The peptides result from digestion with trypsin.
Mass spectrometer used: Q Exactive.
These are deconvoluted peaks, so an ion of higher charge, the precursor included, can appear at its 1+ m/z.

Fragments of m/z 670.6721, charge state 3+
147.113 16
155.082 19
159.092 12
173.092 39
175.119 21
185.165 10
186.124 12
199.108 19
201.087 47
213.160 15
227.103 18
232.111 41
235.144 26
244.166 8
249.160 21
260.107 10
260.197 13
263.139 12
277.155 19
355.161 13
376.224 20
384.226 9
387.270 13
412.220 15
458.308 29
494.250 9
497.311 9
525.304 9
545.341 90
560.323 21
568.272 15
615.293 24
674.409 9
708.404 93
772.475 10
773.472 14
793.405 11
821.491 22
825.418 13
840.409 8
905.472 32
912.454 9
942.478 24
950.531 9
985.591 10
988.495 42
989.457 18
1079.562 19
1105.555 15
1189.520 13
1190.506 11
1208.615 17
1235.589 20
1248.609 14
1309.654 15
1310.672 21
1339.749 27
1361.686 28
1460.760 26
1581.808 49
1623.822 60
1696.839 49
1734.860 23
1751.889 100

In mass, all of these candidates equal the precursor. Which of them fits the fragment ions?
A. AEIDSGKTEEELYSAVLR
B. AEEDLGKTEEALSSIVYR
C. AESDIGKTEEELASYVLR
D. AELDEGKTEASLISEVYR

A fits best. b and y ions that find a matching peak: 14 for A, 3 for B, 11 for C and 5 for D.

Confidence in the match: 99%
Fragment annotation:
mz,ion
173.092,a2
175.119,y1
201.087,b2
387.270,y3
458.308,y4
545.341,y5
708.404,y6
821.491,y7
840.409,y15-NH3²⁺
905.472,y16²⁺
950.531,y8
1189.520,b11
1208.615,y10
1309.654,y11
1581.808,y14
1696.839,y15